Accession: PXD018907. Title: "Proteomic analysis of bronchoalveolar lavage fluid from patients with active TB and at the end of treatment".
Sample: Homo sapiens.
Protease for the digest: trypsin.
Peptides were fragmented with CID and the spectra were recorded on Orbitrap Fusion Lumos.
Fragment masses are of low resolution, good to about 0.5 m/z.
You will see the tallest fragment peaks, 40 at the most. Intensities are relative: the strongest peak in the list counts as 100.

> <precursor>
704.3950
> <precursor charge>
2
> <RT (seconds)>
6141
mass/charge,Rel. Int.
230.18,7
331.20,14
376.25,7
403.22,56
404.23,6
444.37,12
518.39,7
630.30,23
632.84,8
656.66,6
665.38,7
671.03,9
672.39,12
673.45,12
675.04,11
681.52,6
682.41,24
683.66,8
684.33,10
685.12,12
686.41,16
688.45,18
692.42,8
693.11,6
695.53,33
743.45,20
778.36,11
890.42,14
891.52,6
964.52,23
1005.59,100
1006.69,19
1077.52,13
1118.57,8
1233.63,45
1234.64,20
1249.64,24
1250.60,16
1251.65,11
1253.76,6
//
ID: (+229.16)-TLWLFDIDR - secure
Formula: C64[13C]4H103N14[15N]O17
Monoisotopic mass: 1406.7761 Da
Precursor mass error: -0.5 ppm
Share of listed intensity explained: 65%
Cleavages seen: 8 of 8
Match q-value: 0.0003
Protein: Arylsulfatase B (ARSB, P15848)
Position in protein: 471-479
Species: Homo sapiens
Neutral mass: 1406.775 Da
Peaks accounted for: b1 331.20, y3 403.22, y3+i 404.23, b2 444.37, y4 518.39, b3 630.30, y5 665.38, parent-H2O(2+) 695.53, b4 743.45, y6 778.36, b5 890.42, b5+i 891.52, y7 964.52, b6 1005.59, b6+i 1006.69, y8 1077.52, b7 1118.57, b8 1233.63, b8+i 1234.64